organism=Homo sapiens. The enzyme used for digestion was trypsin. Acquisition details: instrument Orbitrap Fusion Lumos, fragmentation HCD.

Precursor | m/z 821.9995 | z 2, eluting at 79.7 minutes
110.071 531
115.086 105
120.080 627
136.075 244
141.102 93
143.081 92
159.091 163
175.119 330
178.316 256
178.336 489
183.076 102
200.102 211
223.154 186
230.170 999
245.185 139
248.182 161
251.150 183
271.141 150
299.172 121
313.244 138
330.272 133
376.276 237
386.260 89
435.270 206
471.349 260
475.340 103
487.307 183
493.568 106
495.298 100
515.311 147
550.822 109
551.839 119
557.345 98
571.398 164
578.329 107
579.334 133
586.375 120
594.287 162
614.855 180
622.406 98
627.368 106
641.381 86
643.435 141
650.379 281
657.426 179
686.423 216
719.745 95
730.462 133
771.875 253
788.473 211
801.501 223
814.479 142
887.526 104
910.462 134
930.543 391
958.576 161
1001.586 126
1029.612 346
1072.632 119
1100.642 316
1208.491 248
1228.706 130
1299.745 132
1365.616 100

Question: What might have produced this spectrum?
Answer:
#1 AASTIK[TMT6plex]EVAQAVLL: 0.99

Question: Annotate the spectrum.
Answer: 115.086 = a2, 143.081 = b2, 230.170 = cleaved tag, 245.185 = y2, 271.141 = int. AQA, 299.172 = int. VAQ, 515.311 = b8^2, 550.822 = b9^2, 586.375 = int. K[TMT6plex]EV, 614.855 = b10^2, 650.379 = b11^2, 801.501 = b6, 930.543 = b7, 1029.612 = b8, 1100.642 = b9, 1228.706 = b10, 1299.745 = b11

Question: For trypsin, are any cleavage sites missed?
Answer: After K6; 1 in total.

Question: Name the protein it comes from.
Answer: Serine palmitoyltransferase 1 (SPTLC1, O15269), residues 460 to 473.